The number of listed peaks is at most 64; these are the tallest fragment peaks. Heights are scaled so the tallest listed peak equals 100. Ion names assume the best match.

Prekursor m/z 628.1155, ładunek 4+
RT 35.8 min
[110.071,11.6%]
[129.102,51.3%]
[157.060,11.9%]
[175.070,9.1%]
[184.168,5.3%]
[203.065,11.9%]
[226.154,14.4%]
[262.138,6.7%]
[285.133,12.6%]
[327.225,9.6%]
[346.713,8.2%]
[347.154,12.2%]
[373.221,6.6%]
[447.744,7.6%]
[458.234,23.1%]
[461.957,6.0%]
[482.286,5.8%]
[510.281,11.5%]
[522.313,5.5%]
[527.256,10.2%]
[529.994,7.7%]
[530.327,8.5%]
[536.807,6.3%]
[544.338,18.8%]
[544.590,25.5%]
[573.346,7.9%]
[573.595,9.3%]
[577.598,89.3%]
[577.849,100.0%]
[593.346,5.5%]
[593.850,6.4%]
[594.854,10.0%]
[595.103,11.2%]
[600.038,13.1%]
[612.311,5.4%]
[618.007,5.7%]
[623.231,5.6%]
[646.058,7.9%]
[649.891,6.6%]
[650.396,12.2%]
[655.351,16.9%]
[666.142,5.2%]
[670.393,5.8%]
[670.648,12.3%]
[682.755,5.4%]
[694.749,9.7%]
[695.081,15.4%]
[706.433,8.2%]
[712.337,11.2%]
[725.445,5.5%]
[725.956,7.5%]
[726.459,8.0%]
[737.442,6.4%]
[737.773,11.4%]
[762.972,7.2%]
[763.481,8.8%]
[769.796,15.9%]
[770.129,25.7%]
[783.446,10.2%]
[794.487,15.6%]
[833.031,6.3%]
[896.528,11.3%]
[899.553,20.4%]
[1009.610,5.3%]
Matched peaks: imm. H at 110.071, a2 at 175.070, b2 at 203.065, y2 at 262.138, internal PKF at 373.221, internal PKFH at 510.281, y5 at 527.256, y14+++ at 529.994, y14+++ iso1 at 530.327, y20++++ at 577.598, y20++++ iso1 at 577.849, y16+++ at 600.038, y6 at 655.351, y18+++ at 694.749, y18+++ iso1 at 695.081, b6 at 712.337, y13++ at 725.956, y13++ iso1 at 726.459, y19+++ at 737.442, y19+++ iso1 at 737.773, y20+++ at 769.796, y20+++ iso1 at 770.129, y7 at 783.446, y14++ at 794.487, y8 at 896.528, y16++ at 899.553, y9 at 1009.610
Top hit: SDPKFHPLHSKIIIIKKGHAKD
Confidence: very high, 99%
PTMs: none
Elemental formula: C116H189N33O29
Precursor mass error: -0.0 ppm
Bonds covered: 12 of 21
Protein match: Insulin-like growth factor-binding protein 3 (IGFBP3, P17936)
Taxon: Homo sapiens
Precursor neutral mass: 2508.433 Da
Residues whose order the peaks leave open: S1-D2, F5-H6, P7-L8, S10-I13, G18-A20, K21-D22

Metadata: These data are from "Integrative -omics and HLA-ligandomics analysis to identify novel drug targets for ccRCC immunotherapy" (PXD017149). The sample material stems from Homo sapiens. The sample: material: tumor tissue; clinical group: clear cell renal cell carcinoma; extract: HLA class II peptides (Tü39 and L243 immunoprecipitation). Undigested sample; no protease applied. Precursors were fragmented using HCD; instrument: LTQ Orbitrap.